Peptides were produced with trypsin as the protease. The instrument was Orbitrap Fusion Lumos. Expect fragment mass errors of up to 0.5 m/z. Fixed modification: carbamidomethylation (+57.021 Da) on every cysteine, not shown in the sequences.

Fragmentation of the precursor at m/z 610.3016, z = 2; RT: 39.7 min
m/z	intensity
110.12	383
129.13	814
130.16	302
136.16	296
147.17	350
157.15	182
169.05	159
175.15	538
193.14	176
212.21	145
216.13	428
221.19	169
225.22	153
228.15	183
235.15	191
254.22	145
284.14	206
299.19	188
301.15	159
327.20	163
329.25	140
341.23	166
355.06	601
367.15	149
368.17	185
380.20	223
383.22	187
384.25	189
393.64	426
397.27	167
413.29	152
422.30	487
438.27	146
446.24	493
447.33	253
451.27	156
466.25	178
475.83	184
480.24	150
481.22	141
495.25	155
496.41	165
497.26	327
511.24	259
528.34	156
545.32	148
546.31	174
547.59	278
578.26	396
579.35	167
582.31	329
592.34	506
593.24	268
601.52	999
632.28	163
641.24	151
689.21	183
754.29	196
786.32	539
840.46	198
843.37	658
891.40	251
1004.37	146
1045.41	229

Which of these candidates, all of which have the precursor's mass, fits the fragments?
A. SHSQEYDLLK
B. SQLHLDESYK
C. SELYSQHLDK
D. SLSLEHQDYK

SQLHLDESYK (B). Looking at matched b and y ions, we get 4 for A, 11 for B, 1 for C and 2 for D.

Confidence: high
Assignments:
147.17	y1
397.27	y3
641.24	y5
754.29	y6
891.40	y7
446.24	y7(2+)
1004.37	y8
216.13	b2
329.25	b3
466.25	b4
129.13	y1-H2O
380.20	y3-NH3
301.15	a3
438.27	a4
601.52	p-H2O(2+)
110.12	H immonium
136.16	Y immonium